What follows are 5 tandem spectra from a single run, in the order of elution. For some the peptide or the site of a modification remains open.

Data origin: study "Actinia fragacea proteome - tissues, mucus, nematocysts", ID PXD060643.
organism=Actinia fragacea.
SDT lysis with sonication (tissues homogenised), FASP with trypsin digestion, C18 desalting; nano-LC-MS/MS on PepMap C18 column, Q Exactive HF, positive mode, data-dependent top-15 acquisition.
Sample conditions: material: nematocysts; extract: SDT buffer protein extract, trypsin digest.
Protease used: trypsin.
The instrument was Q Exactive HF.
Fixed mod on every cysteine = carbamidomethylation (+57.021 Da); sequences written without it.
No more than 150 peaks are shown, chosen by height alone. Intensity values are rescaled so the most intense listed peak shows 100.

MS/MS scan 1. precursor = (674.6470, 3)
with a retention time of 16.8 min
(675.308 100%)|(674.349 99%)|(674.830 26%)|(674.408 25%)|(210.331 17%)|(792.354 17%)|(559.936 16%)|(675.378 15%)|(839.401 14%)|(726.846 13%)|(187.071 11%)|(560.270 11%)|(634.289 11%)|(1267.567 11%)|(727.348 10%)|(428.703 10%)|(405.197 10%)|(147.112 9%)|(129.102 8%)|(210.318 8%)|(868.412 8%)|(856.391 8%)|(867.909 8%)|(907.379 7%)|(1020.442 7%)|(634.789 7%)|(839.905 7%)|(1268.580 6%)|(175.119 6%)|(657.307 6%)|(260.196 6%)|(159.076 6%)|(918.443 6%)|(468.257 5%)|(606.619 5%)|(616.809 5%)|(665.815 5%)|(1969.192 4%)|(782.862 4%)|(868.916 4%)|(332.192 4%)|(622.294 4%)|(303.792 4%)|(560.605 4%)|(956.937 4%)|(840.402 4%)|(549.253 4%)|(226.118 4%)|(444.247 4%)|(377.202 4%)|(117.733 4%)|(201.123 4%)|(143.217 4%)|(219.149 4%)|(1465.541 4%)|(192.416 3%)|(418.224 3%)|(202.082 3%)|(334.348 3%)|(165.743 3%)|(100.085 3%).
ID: GETGPQGKP(ox)GPSGPP(ox)GM(ox)P(ox)GPR [0.20] / GETGPQGKP(ox)GPSGPP(ox)GMP(ox)GP(ox)R [0.05]
The site of the modification is ambiguous.
Peaks accounted for for the leading candidate:
159.076 a2
175.119 y1
187.071 b2
428.703 y8++
549.253 y11++
634.289 y13++
634.789 y13++ M+1
726.846 y15++
727.348 y15++ M+1
839.401 y17++
839.905 y17++ M+1
840.402 y17++ M+2
856.391 y8
867.909 y18++
868.412 y18++ M+1
868.916 y18++ M+2
918.443 y19++
1267.567 y13
1268.580 y13 M+1

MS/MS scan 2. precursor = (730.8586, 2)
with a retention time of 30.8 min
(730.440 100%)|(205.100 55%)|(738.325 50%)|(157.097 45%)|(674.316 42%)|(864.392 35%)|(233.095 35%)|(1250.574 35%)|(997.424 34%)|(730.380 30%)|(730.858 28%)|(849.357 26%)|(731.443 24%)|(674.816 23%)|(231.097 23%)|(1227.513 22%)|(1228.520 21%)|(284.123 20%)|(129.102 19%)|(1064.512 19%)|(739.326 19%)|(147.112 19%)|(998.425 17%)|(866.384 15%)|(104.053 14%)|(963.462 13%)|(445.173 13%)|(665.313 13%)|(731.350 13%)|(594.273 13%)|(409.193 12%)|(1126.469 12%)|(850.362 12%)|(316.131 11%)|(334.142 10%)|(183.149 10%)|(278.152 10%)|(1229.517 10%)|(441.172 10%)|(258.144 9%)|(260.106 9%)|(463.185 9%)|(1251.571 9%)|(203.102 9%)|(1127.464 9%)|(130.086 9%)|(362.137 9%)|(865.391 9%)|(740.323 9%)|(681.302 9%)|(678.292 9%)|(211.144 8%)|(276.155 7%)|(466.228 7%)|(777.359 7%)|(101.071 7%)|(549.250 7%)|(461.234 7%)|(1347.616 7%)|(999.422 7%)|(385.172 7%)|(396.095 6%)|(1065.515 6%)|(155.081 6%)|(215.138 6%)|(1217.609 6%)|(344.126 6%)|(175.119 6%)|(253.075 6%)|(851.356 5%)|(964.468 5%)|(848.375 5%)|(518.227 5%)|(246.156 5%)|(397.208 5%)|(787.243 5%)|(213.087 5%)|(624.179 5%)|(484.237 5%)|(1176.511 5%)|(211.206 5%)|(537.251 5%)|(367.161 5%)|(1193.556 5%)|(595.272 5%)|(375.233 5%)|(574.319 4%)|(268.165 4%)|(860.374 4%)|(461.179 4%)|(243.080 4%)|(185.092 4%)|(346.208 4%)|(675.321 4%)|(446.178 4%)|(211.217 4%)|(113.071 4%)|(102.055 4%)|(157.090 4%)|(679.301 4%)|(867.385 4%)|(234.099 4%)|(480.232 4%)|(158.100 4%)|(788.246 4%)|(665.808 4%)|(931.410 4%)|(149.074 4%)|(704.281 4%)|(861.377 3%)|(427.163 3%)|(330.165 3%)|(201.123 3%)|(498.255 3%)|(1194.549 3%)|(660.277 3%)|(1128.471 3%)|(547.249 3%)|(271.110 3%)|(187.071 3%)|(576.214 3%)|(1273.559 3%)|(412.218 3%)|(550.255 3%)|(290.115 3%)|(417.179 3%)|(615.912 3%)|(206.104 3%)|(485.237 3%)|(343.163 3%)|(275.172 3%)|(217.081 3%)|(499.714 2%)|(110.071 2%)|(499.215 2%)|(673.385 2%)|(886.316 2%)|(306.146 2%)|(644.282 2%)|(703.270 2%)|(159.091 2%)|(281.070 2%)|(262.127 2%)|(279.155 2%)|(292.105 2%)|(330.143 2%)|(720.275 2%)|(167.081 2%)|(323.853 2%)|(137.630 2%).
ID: LPGETASVEGTE(me)EK [0.45] / LPGETASVE(me)GTEEK [0.40]
The site of the modification is ambiguous.
Peaks accounted for for the leading candidate:
102.055 immonium E
129.102 y1-H2O
130.086 y1-NH3
147.112 y1
183.149 a2
211.144 b2
258.144 y2-H2O
268.165 b3
276.155 y2
284.123 internal-PGE
385.172 internal-PGET
397.208 b4
498.255 b5
665.313 y13-H2O++
674.316 y13++
674.816 y13++ M+1
675.321 y13++ M+2
730.858 precursor++
963.462 y9
964.468 y9 M+1
1064.512 y10
1065.515 y10 M+1
1193.556 y11
1250.574 y12
1251.571 y12 M+1
1347.616 y13

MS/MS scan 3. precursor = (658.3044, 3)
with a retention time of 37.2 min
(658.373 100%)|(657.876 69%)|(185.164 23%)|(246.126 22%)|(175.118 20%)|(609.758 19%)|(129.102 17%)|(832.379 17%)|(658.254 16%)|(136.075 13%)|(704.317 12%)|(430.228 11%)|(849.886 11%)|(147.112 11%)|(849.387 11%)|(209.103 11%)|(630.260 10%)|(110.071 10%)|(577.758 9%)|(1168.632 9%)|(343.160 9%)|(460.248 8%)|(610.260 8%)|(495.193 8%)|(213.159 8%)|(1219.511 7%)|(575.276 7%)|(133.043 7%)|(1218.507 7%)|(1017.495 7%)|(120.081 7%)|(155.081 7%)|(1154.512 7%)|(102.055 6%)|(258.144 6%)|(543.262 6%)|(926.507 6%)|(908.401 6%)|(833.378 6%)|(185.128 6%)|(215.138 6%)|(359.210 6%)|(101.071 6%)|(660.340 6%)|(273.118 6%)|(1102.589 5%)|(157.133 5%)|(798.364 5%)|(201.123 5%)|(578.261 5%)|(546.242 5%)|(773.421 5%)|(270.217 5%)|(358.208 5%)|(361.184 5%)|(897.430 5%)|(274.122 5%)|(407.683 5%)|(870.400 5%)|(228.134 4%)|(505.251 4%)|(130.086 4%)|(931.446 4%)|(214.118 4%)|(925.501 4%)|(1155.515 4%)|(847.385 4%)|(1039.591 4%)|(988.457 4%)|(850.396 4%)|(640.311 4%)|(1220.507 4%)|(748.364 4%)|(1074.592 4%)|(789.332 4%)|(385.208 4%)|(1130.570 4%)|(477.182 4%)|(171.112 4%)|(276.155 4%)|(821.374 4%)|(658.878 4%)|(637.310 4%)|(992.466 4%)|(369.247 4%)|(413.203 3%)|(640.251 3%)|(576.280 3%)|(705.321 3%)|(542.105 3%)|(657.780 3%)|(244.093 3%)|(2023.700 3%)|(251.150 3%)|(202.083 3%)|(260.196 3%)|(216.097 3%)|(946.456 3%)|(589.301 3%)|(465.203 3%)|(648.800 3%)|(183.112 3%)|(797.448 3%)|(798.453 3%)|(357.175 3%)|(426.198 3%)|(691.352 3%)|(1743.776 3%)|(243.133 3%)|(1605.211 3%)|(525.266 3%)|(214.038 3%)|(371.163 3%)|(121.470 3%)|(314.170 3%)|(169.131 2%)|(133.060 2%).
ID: VNELSNDDPGVQEDVADR at M+1 [0.98]
Monoisotopic mass: 1970.8817 Da; Intensity explained: 16%; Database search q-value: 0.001
Peaks accounted for:
101.071 immonium Q
102.055 immonium E
175.118 y1
214.118 b2
273.118 y2-NH3
343.160 b3
361.184 y3
407.683 y7-H2O++
460.248 y4
525.266 b5-H2O
543.262 y10++
575.276 y5
576.280 y5 M+1
704.317 y6
705.321 y6 M+1
832.379 y7
833.378 y7 M+1
931.446 y8
988.457 y9

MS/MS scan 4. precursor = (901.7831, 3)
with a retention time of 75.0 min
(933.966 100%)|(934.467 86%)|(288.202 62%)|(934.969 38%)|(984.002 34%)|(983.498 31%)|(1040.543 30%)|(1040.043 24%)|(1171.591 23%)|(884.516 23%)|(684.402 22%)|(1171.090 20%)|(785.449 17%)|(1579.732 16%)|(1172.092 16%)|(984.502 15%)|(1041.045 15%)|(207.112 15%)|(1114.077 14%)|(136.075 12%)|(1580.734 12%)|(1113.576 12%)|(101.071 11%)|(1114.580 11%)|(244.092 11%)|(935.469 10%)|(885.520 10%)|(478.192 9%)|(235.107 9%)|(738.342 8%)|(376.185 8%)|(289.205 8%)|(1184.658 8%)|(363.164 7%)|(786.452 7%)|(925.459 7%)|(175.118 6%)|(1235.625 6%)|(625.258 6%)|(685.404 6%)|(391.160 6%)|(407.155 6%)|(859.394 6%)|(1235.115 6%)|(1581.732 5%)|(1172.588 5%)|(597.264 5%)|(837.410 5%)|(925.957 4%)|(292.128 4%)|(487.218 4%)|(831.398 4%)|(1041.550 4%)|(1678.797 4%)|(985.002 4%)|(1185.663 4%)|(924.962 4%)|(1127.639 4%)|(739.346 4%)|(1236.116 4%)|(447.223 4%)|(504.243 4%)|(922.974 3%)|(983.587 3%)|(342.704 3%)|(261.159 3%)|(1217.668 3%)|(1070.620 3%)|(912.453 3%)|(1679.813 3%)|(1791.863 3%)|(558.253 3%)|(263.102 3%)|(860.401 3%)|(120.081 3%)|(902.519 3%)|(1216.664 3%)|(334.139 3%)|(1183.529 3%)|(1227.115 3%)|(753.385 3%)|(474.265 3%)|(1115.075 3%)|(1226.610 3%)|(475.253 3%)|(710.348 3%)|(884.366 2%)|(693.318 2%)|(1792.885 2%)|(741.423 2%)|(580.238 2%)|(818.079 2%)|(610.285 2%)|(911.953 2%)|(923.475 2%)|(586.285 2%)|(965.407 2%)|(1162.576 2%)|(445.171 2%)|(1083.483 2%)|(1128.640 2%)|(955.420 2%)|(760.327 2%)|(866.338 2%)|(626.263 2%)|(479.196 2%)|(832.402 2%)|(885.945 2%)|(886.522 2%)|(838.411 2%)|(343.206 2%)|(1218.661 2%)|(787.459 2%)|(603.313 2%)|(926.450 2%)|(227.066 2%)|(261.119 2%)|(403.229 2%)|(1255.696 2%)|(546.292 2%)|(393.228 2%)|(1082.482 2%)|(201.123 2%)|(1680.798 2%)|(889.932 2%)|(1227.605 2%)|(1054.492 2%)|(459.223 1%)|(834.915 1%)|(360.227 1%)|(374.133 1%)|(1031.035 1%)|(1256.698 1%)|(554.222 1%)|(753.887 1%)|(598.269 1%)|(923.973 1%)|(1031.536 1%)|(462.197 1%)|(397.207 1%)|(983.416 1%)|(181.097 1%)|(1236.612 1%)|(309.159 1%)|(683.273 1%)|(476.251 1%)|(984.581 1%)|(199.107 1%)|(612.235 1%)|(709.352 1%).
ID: unidentified

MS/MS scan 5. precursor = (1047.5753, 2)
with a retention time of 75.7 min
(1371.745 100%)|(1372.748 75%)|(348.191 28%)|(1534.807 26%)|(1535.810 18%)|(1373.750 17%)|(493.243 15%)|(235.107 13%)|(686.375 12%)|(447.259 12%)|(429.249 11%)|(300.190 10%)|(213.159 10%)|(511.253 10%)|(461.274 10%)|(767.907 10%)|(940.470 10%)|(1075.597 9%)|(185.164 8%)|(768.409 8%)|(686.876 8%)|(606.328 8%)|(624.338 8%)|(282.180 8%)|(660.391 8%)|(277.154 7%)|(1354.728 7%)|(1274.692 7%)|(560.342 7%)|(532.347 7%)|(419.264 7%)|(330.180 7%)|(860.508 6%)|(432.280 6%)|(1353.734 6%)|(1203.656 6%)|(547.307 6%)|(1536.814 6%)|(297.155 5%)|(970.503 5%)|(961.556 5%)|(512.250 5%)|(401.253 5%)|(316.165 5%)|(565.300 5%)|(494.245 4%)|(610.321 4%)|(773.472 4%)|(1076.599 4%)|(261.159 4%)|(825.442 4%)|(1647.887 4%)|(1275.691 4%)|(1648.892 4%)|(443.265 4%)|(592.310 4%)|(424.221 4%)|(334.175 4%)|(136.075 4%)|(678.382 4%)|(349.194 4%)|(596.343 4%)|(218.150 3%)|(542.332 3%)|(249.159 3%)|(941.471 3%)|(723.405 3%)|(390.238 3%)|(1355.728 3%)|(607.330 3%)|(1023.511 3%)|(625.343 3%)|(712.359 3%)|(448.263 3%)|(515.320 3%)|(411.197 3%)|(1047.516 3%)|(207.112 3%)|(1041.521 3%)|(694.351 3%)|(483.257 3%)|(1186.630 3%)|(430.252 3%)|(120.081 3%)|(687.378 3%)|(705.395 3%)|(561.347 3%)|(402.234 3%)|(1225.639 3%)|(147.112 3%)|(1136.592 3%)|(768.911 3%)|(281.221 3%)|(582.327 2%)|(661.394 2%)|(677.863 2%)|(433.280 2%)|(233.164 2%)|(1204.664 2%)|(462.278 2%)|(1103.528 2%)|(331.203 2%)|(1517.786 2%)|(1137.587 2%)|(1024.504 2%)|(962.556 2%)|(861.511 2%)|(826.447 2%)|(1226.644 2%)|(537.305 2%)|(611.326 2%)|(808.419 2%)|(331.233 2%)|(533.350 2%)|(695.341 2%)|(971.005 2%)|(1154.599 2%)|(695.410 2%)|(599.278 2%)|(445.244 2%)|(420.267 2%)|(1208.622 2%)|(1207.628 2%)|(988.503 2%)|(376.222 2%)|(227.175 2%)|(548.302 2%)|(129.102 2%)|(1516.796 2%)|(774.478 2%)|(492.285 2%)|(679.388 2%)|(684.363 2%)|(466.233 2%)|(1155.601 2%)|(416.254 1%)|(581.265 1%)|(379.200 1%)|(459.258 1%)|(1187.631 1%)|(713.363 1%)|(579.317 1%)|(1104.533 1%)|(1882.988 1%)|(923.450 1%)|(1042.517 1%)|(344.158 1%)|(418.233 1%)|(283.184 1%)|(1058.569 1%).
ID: none found